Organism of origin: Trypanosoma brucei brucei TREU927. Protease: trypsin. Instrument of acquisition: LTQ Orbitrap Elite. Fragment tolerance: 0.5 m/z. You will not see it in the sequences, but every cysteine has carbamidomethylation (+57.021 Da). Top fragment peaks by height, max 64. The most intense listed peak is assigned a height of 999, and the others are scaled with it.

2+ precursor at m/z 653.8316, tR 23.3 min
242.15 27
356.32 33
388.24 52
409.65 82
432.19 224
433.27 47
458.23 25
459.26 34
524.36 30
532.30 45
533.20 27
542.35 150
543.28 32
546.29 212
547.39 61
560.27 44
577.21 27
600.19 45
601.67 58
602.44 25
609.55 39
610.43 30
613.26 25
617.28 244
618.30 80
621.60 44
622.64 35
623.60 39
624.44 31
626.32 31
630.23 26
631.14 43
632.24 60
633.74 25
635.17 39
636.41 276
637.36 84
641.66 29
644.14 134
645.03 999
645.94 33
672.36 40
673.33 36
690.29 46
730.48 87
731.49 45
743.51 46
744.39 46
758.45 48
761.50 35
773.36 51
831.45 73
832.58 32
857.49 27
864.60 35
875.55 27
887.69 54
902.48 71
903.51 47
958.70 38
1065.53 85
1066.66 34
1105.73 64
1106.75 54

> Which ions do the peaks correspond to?
  432.19 y3 +PCR
  546.29 y4 +N
  617.28 y5 +A
  730.48 y6 +I
  831.45 y7 +T
  902.48 y8 +A
  1065.53 y9 +Y
  242.15 b2 +QI
  761.50 b7
  875.55 b8 +N
  388.24 b3-NH3
  458.23 b4-H2O
  459.26 b4-NH3
  560.27 b5-NH3
  672.36 b6-H2O
  743.51 b7-H2O
  744.39 b7-NH3
  857.49 b8-H2O
  645.03 precursor-H2O++
  433.27 y3 iso1
  547.39 y4 iso1
  618.30 y5 iso1
  731.49 y6 iso1
  832.58 y7 iso1
  903.51 y8 iso1
  1066.66 y9 iso1

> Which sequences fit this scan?
QIYATIANPCR (confidence 99%)

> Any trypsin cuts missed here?
None were missed.

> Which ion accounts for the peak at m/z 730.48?
m/z 730.48 = y6; the last 6 residues (IANPCR), charge 1+.

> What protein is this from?
MP44 (Tb11.03.0180, Q387F6), residues 54 to 64.

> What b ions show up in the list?
b2, b7 and b8.